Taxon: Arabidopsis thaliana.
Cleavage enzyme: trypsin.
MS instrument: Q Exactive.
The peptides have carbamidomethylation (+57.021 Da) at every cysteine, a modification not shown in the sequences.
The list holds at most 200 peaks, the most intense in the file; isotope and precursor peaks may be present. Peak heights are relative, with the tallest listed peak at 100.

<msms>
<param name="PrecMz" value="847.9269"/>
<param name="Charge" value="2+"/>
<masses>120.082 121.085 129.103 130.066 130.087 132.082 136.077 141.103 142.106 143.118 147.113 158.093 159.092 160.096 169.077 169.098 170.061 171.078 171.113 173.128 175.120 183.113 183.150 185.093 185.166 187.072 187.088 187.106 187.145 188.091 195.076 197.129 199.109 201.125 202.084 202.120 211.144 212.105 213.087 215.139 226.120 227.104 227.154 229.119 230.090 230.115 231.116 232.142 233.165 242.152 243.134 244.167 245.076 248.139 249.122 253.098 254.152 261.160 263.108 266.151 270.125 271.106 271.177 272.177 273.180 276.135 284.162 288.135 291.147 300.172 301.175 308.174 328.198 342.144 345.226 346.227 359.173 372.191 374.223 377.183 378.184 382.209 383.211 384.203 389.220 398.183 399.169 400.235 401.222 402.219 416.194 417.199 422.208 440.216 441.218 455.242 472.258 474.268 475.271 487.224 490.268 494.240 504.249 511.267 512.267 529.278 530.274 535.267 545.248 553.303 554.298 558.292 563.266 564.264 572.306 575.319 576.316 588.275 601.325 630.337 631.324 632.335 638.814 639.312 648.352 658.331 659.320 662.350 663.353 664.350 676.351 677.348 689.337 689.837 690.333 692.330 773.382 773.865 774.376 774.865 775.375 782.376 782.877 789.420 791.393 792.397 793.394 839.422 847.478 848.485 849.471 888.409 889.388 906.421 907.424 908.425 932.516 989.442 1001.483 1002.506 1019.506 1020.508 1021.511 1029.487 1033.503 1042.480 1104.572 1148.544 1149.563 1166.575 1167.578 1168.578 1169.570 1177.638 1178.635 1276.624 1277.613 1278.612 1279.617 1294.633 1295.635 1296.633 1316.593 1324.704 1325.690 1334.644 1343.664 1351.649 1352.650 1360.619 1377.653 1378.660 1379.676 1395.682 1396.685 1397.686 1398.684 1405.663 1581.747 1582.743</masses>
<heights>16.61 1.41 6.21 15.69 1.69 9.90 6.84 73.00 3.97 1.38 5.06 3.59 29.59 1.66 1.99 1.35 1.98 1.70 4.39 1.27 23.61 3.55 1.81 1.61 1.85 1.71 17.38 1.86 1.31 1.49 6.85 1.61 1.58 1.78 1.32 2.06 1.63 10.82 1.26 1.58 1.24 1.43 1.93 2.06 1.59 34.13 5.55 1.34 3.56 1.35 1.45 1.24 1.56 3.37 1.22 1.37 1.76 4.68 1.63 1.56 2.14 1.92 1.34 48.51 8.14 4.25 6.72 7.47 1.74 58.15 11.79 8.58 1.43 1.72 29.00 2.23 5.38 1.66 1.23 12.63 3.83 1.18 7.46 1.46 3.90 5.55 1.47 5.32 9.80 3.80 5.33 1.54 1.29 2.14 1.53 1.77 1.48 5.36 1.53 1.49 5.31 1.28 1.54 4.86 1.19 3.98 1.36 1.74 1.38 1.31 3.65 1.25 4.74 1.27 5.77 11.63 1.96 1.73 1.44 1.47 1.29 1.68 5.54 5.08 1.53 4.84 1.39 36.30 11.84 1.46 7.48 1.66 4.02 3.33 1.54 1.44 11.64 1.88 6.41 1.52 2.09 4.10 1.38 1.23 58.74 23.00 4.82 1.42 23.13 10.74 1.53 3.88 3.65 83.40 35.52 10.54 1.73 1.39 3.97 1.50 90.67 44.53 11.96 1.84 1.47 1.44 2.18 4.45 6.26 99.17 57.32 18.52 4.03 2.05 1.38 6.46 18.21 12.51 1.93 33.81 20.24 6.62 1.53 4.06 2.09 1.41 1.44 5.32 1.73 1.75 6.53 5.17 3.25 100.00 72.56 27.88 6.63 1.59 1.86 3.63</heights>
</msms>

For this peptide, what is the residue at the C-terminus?
Arginine (R).

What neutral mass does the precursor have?
The m/z less the proton mass (1.00728), all multiplied by 2, is 1693.839 Da.

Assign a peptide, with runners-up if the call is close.
IWTQFLDESTEGLR
Match probability: 99%

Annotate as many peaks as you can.
120.082 = imm(F), 121.085 = imm(F) 13C, 143.118 = GL-CO internal, 158.093 = y(1)-NH3+, 159.092 = imm(W), 160.096 = imm(W) 13C, 171.113 = GL internal, 175.120 = y(1)+, 187.072 = EG internal, 201.125 = LD-CO internal, 202.120 = TQ-CO internal, 212.105 = TQ-H2O internal, 229.119 = LD internal, 230.115 = TQ internal, 231.116 = TQ internal 13C, 233.165 = FL-CO internal, 245.076 = DE internal, 248.139 = QF-CO internal, 261.160 = FL internal, 270.125 = WT-H2O internal, 271.177 = y(2)-NH3+, 272.177 = a(2)+, 273.180 = a(2)+ 13C, 276.135 = QF internal, 288.135 = WT internal, 300.172 = b(2)+, 301.175 = b(2)+ 13C, 328.198 = y(3)-NH3+, 345.226 = y(3)+, 346.227 = y(3)+ 13C, 359.173 = TQF-H2O internal, 377.183 = TQF internal, 378.184 = TQF internal 13C, 383.211 = b(3)-H2O+, 389.220 = QFL internal, 398.183 = WTQ-H2O internal, 401.222 = b(3)+, 416.194 = WTQ internal, 417.199 = WTQ internal 13C, 474.268 = y(4)+, 475.271 = y(4)+ 13C, 490.268 = TQFL internal, 504.249 = QFLD internal, 511.267 = b(4)-H2O+, 512.267 = b(4)-H2O+ 13C, 529.278 = b(4)+, 558.292 = y(5)-NH3+, 563.266 = WTQF internal, 564.264 = WTQF internal 13C, 575.319 = y(5)+, 638.814 = y(11)-H2O++, 639.312 = y(11)-H2O++ 13C, 648.352 = a(5)+, 659.320 = b(5)-NH3+, 662.350 = y(6)+, 663.353 = y(6)+ 13C, 676.351 = b(5)+, 677.348 = b(5)+ 13C, 689.337 = y(12)-H2O++, 689.837 = y(12)-H2O++ 13C, 690.333 = y(12)-H2O++ 13C2, 773.382 = y(7)-H2O+, 782.376 = y(13)-H2O++, 782.877 = y(13)-H2O++ 13C, 791.393 = y(7)+, 792.397 = y(7)+ 13C, 793.394 = y(7)+ 13C2, 888.409 = y(8)-H2O+, 889.388 = y(8)-NH3+, 906.421 = y(8)+, 907.424 = y(8)+ 13C, 908.425 = y(8)+ 13C2, 1019.506 = y(9)+, 1020.508 = y(9)+ 13C, 1021.511 = y(9)+ 13C2, 1033.503 = b(8)+, 1166.575 = y(10)+, 1167.578 = y(10)+ 13C, 1168.578 = y(10)+ 13C2, 1276.624 = y(11)-H2O+, 1277.613 = y(11)-NH3+, 1278.612 = y(11)-NH3+ 13C, 1279.617 = y(11)-NH3+ 13C2, 1294.633 = y(11)+, 1295.635 = y(11)+ 13C, 1296.633 = y(11)+ 13C2, 1395.682 = y(12)+, 1396.685 = y(12)+ 13C, 1397.686 = y(12)+ 13C2, 1398.684 = y(12)+ 13C3

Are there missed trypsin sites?
No, none.

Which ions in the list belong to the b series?
b2, b3, b4, b5 and b8.

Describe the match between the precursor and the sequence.
Expected m/z 847.9229; deviation +4.8 ppm.